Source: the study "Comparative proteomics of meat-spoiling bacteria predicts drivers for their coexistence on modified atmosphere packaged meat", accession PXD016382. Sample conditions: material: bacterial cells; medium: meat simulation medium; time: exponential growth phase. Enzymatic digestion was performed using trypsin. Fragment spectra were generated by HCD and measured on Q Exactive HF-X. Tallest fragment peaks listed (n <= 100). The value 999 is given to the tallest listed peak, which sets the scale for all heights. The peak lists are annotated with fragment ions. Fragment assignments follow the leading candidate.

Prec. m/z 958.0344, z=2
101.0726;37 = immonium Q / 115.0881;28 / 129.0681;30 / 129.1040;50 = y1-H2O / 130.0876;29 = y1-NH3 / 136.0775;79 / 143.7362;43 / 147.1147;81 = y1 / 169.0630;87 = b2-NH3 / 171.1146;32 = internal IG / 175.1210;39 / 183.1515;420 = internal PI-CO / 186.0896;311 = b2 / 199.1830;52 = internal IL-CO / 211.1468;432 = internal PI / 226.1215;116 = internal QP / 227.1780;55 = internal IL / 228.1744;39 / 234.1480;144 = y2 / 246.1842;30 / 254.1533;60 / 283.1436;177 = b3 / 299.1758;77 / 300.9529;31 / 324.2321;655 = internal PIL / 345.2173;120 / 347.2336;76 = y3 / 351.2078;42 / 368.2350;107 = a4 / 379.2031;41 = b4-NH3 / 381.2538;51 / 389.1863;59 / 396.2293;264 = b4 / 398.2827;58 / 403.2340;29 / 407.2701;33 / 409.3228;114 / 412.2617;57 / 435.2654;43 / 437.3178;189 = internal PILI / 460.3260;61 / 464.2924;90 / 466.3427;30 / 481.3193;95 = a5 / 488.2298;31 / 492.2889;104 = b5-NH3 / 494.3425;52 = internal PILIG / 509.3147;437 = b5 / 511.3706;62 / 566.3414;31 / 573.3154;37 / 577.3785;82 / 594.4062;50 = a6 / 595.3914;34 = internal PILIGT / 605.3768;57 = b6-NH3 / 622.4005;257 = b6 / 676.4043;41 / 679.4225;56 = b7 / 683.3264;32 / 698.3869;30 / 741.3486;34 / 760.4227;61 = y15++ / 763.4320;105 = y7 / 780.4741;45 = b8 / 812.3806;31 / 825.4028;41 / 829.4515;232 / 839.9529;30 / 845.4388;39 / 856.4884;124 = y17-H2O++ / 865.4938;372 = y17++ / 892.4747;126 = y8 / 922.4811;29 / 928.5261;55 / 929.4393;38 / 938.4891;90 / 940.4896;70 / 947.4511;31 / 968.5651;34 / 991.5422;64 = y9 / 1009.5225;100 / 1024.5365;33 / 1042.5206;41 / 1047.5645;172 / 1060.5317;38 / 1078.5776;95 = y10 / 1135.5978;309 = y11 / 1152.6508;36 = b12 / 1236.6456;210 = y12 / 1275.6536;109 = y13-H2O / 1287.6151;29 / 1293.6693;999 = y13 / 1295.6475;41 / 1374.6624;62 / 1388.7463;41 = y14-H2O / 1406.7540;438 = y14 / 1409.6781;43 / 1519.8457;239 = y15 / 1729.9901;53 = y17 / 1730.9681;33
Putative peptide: GQPILIGTGSVESSELLSK
Confidence in the match: very high
Mods: none
Elemental formula: C83H143N21O30
Precursor mass error: +12.1 ppm
Matched intensity: 73%
Bond coverage: 14 of 18
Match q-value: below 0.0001
Order not shown by the fragments: G1-Q2, S13-L16